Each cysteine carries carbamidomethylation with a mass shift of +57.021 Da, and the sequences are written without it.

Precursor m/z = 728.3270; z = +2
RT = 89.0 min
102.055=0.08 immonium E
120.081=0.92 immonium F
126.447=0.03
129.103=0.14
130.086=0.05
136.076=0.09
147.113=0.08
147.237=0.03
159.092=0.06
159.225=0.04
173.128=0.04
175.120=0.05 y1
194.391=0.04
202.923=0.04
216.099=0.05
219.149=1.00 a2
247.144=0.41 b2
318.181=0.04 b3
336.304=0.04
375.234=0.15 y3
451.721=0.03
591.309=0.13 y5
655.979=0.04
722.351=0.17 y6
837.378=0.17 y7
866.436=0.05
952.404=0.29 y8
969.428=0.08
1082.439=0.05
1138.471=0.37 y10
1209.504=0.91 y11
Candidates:
- FVAGEDDMTDSLR [firm]
Modifications: none
Theoretical neutral mass: 1454.6348 Da
Cleavages seen: 8 of 12
Source protein: Nucleoredoxin (NXN, Q6DKJ4)
Residues: 371-383
Residues the ladder does not order: F1-V2, G4-E5, T9-D10, S11-L12

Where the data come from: The sample was prepared from Homo sapiens. Sample details: material: cell line. The spectra were recorded with HCD fragmentation.